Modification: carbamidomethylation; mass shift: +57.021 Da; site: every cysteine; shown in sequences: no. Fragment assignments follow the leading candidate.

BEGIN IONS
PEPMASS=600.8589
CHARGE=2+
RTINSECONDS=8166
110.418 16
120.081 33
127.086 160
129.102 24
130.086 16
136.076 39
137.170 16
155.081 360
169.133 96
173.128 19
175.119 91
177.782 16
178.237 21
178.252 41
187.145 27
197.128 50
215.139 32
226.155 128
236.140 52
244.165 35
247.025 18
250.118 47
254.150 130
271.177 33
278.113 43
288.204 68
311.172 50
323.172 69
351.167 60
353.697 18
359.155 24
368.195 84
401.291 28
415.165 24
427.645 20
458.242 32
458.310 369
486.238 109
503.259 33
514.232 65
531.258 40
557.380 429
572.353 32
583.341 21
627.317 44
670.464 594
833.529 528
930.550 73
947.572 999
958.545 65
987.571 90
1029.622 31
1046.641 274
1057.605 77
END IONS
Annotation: 127.086 a2, 136.076 Y immonium, 155.081 b2, 169.133 internal-PV-CO, 175.119 y1, 197.128 internal-PV, 226.155 a3, 236.140 b3-H2O, 250.118 internal-NY-CO, 254.150 b3, 271.177 y2-NH3, 278.113 internal-NY, 288.204 y2, 311.172 internal-PVN, 351.167 b4-NH3, 368.195 b4, 401.291 y3, 458.310 y4, 514.232 b5-NH3, 531.258 b5, 557.380 y5, 572.353 y10^2, 627.317 b6-NH3, 670.464 y6, 833.529 y7, 930.550 y8-NH3, 947.572 y8, 1029.622 y9-NH3, 1046.641 y9
What it could be:
- GPVNYLVGIIR 99%
Mods: none; Explained intensity: 85%; Backbone bonds with an ion: 10 of 10; Organism: Caenorhabditis elegans; Order not shown by the fragments: none

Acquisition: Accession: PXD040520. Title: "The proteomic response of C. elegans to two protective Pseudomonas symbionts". This sample is of Caenorhabditis elegans origin. The study asks how two protective Pseudomonas isolates from the natural C. elegans microbiota change the host proteome. Wild-type worms were raised on peptone-free medium plates with lawns of P. lurida MYb11, P. fluorescens MYb115 or the control E. coli OP50, and were harvested as young adults, with four biological replicates per diet. Peptides were generated by digestion with trypsin. Data were collected with HCD fragmentation on Orbitrap Fusion Lumos.